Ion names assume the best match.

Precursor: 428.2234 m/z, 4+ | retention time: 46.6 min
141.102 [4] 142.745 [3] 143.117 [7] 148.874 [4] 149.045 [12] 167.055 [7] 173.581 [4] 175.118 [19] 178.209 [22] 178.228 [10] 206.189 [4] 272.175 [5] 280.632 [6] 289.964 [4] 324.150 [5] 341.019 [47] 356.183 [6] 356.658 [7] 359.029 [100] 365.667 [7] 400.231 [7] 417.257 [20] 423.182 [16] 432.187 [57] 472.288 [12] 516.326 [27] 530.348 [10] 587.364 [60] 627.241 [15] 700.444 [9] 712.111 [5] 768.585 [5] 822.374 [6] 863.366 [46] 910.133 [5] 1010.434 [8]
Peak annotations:
y1 +R 175.12
y2 +K[+114.0429] 417.26
y3 +V 516.33
y4 +A 587.36
y5 +L 700.44
b5++ 280.63
b6++ +S 324.15
b8 +TD 863.37
b8++ 432.19
b9 +F 1010.43
y2-NH3 400.23
b3-H2O 356.18
b7-H2O++ 365.67
b8-H2O++ 423.18
Hits:
* HVHADSTDFLAVK[+114.0429]R 99%
Modified residues: a diglycine remnant of ubiquitin on K13
Molecular formula: C74H116N24O23
Calculated mass: 1708.8645 Da
Mass error: -0.0 ppm
Bond coverage: 8 of 13
From protein: ATP-dependent DNA helicase Q4 (RECQL4, O94761)
Location: 831-844
Organism: Homo sapiens

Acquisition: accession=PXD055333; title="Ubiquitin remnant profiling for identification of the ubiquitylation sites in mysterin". Sampled organism(s): Homo sapiens. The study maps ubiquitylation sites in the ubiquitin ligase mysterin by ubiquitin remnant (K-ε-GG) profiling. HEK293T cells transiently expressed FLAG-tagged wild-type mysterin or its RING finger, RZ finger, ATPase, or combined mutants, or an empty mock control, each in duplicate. Conditions of this sample: strain: HEK293T; material: cells; genotype: mysterin RING finger mutant (H4014N) overexpression; extract: K-ε-GG ubiquitin remnant peptide enrichment. Proteins were cut into peptides with trypsin. Acquisition details: instrument Orbitrap Fusion Lumos, fragmentation HCD.